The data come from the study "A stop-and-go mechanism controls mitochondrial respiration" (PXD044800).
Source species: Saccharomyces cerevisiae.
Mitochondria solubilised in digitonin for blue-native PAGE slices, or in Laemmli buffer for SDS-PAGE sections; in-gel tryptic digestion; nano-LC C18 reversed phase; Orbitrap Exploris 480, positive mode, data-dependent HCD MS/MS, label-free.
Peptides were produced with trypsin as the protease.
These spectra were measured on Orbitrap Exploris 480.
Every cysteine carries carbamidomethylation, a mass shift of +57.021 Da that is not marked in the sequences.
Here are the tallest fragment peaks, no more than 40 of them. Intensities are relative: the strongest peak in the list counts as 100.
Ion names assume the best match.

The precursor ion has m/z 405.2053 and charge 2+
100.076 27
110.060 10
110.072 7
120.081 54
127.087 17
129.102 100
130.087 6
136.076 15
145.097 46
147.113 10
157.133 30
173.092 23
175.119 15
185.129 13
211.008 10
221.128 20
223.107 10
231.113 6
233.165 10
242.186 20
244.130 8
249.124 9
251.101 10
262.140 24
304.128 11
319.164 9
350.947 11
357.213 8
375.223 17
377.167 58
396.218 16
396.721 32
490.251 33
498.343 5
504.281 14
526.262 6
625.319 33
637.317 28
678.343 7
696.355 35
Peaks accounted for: 377.167 -> y3, 490.251 -> y4, 637.317 -> y5, 319.164 -> y5^2, 173.092 -> b2, 145.097 -> a2, 357.213 -> LKD internal, 504.281 -> FLKD internal, 120.081 -> Imm-F
Proposed sequence: ATFLKDD
Confidence: 0.70
Other candidates: ATFLDKD, probability 0.10